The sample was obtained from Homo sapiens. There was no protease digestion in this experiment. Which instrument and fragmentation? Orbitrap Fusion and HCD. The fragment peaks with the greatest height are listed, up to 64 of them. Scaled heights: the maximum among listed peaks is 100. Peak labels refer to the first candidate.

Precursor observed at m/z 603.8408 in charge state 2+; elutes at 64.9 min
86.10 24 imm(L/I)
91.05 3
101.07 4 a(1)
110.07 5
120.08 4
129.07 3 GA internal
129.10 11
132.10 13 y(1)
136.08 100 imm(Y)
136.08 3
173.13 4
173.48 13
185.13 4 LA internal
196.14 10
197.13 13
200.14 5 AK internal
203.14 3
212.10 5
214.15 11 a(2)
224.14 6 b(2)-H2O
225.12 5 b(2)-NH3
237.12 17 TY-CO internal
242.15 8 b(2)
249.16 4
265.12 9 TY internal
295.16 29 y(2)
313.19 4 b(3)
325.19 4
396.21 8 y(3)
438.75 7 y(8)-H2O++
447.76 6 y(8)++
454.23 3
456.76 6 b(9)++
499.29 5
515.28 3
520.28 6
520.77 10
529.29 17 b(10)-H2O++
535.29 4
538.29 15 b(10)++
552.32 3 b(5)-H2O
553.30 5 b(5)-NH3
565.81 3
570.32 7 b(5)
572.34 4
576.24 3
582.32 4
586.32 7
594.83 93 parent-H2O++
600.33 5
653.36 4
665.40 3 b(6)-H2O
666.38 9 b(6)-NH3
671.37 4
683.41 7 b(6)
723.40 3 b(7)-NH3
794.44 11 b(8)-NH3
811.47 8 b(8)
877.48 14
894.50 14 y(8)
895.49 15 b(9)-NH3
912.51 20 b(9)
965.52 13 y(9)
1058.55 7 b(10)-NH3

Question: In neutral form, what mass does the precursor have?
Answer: The m/z less the proton mass (1.00728), all multiplied by 2, is 1205.667 Da.

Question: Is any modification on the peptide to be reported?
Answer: No.

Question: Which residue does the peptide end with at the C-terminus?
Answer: L/I, leucine or isoleucine.

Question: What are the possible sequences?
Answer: {"QLAKELGATYL": 0.99}